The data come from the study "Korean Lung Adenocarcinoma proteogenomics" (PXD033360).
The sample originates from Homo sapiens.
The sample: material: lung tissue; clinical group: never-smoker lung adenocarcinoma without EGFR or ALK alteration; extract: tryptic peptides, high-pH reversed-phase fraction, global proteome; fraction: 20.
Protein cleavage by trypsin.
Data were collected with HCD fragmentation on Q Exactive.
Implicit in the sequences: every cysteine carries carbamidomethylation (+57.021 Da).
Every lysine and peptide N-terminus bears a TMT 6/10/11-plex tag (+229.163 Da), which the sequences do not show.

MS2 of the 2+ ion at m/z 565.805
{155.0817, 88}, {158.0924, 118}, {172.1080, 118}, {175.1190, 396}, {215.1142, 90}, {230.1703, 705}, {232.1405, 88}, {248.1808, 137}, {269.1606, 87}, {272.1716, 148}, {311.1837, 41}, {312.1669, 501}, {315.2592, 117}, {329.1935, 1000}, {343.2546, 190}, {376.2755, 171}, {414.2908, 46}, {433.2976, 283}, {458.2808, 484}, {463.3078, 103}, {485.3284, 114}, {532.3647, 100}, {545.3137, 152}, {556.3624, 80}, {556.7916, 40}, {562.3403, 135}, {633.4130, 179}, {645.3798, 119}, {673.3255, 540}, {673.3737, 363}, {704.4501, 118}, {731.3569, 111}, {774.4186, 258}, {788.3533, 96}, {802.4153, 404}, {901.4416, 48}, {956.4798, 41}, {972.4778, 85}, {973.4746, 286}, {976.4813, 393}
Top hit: LDSQEPGR
Probability correct: 0.99
Runners-up: n/a
Elemental formula: C44[13C]4H80N13[15N]O17; Explained intensity: 67%; Source protein: Uncharacterized protein CXorf38 (CXorf38, Q8TB03); Precursor neutral mass: 1129.595 Da; Order not shown by the fragments: none
Labelled peaks: 155.0817 (int PG); 158.0924 (y(1)-NH3); 175.1190 (y(1)); 215.1142 (y(2)-NH3); 230.1703 (whole tag); 232.1405 (y(2)); 311.1837 (y(3)-H2O); 312.1669 (y(3)-NH3); 315.2592 (a(1)); 329.1935 (y(3)); 343.2546 (b(1)); 458.2808 (b(2)); 545.3137 (b(3)); 645.3798 (a(4)); 673.3255 (y(6)); 673.3737 (b(4)); 774.4186 (a(5)); 788.3533 (y(7)); 802.4153 (b(5))